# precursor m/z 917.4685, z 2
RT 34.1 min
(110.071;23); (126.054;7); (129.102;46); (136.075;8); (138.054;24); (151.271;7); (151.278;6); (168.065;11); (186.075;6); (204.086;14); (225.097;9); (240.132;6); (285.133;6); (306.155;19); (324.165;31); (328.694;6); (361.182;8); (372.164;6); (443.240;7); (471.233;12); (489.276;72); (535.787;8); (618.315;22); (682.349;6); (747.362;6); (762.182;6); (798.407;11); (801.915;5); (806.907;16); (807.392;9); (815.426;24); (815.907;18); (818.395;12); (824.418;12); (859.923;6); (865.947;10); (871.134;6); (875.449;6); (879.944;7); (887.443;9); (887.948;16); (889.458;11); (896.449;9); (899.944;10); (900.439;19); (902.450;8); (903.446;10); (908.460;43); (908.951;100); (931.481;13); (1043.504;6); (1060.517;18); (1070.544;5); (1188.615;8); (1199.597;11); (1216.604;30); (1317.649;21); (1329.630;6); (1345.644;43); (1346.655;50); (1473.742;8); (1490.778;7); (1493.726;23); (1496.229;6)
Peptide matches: {"VSHFFRELAEEKREG": "99%"}
Matched intensity: 65%
Bonds covered: 12 of 14
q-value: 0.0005
Organism: Homo sapiens
Neutral mass: 1832.922 Da
Peaks accounted for:
(110.071;23) (H immonium); (126.054;7) (unknown); (129.102;46) (unknown); (136.075;8) (unknown); (138.054;24) (unknown); (151.271;7) (unknown); (151.278;6) (unknown); (168.065;11) (unknown); (186.075;6) (unknown); (204.086;14) (unknown); (225.097;9) (int(SH)); (240.132;6) (unknown); (285.133;6) (int(HF)); (306.155;19) (b3-H2O); (324.165;31) (b3); (328.694;6) (unknown); (361.182;8) (y3); (372.164;6) (int(SHF)); (443.240;7) (a4); (471.233;12) (b4); (489.276;72) (y4); (535.787;8) (unknown); (618.315;22) (unknown); (682.349;6) (y11++); (747.362;6) (y6); (762.182;6) (unknown); (798.407;11) (unknown); (801.915;5) (unknown); (806.907;16) (b13-NH3++); (807.392;9) (unknown); (815.426;24) (b13++); (815.907;18) (unknown); (818.395;12) (y7); (824.418;12) (y13++); (859.923;6) (unknown); (865.947;10) (unknown); (871.134;6) (unknown); (875.449;6) (a7); (879.944;7) (b14++); (887.443;9) (unknown); (887.948;16) (unknown); (889.458;11) (unknown); (896.449;9) (unknown); (899.944;10) (unknown); (900.439;19) (unknown); (902.450;8) (unknown); (903.446;10) (b7); (908.460;43) (p-H2O++); (908.951;100) (p-NH3++); (931.481;13) (y8); (1043.504;6) (y9-NH3); (1060.517;18) (y9); (1070.544;5) (b9-NH3); (1188.615;8) (a10); (1199.597;11) (unknown); (1216.604;30) (b10); (1317.649;21) (a11); (1329.630;6) (unknown); (1345.644;43) (b11); (1346.655;50) (y11-NH3); (1473.742;8) (b12); (1490.778;7) (unknown); (1493.726;23) (y12-NH3); (1496.229;6) (unknown)

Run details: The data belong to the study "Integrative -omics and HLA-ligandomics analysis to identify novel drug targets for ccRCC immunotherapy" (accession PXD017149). Sample origin: Homo sapiens. Sample details: material: tumor tissue; clinical group: clear cell renal cell carcinoma; extract: HLA class II peptides (Tü39 and L243 immunoprecipitation). Digestion enzyme: none used. Measured on LTQ Orbitrap (HCD).